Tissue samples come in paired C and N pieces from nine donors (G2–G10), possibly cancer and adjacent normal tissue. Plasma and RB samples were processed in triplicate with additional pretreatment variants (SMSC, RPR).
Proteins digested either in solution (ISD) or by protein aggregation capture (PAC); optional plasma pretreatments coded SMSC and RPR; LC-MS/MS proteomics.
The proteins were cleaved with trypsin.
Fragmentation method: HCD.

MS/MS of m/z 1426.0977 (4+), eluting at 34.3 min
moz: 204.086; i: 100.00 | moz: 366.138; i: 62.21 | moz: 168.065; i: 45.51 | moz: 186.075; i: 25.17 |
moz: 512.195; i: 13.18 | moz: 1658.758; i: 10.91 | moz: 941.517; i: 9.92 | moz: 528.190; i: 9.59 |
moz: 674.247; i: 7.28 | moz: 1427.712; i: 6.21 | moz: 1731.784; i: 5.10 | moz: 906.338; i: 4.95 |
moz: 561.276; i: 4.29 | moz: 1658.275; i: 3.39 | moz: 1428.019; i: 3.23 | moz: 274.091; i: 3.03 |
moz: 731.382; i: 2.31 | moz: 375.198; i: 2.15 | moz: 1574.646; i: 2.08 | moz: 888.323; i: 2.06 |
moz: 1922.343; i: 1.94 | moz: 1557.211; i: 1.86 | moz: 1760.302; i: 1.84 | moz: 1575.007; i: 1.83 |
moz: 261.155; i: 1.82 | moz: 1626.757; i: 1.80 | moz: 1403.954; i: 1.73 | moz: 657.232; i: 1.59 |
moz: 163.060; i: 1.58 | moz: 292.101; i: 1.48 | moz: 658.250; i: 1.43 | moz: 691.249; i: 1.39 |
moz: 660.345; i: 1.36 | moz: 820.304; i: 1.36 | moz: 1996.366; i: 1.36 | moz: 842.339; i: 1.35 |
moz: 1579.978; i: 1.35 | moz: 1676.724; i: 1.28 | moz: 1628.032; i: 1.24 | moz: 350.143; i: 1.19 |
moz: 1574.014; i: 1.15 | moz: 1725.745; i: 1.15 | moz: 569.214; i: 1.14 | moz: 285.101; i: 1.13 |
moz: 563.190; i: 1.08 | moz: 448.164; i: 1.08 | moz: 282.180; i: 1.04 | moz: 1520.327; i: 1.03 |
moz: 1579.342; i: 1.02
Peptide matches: no confident match
Measured neutral mass: 5700.362 Da